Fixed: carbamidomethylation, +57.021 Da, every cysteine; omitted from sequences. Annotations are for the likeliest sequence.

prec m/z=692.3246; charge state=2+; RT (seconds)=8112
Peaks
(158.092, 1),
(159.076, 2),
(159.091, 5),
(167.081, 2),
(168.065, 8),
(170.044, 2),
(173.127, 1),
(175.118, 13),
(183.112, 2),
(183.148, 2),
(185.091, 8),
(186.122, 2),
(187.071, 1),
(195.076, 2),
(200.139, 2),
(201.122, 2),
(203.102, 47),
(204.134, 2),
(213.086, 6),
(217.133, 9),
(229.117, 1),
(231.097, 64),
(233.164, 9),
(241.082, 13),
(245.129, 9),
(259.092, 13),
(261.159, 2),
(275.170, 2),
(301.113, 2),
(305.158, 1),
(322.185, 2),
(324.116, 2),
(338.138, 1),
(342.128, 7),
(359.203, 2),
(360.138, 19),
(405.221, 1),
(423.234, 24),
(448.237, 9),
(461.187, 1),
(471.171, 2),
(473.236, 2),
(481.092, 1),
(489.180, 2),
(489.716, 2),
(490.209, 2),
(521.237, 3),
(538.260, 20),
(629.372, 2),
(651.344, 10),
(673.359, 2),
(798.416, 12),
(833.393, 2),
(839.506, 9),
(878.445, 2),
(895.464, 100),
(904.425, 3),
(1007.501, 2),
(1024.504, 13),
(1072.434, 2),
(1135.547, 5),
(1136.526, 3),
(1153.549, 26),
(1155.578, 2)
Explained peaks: {"175.118": "y1 +R", "322.185": "y2 +F", "423.234": "y3 +T", "538.260": "y4 +D", "651.344": "y5 +I", "798.416": "y6 +F", "895.464": "y7 +P", "448.237": "y7²⁺", "1024.504": "y8 +E", "1153.549": "y9 +E", "231.097": "b2 +TE", "360.138": "b3 +E", "489.180": "b4 +E", "158.092": "y1-NH3", "305.158": "y2-NH3", "405.221": "y3-H2O", "521.237": "y4-NH3", "878.445": "y7-NH3", "1135.547": "y9-H2O", "1136.526": "y9-NH3", "213.086": "b2-H2O", "342.128": "b3-H2O", "471.171": "b4-H2O", "203.102": "a2", "461.187": "a4", "201.122": "ID-CO internal", "217.133": "PF-CO internal", "229.117": "ID internal", "233.164": "FI-CO internal", "241.082": "EE-H2O internal", "245.129": "PF internal", "259.092": "EE internal", "261.159": "FI internal", "473.236": "PFID internal"}
First choice: TEEEPFIDTFR
Assignment confidence: high, 99%
Calculated monoisotopic mass: 1382.6354 Da; Error: -0.6 ppm; Bonds covered: 9 of 10; From protein: Sulfite reductase (cysI, Q9I2Q7); Protein's organism: Pseudomonas aeruginosa; Observed mass: 1382.635 Da

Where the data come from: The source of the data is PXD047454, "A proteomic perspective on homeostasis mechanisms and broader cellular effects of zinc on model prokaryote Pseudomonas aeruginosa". Taxon: Pseudomonas aeruginosa PAO1. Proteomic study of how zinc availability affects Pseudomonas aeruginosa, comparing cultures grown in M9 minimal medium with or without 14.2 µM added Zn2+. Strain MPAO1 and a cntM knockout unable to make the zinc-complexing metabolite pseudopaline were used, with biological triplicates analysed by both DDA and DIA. The sample: material: cells; medium: M9 minimal medium; time: 16 h (mid-log phase). Digestion of the proteins employed trypsin. Acquisition instrument: Q Exactive.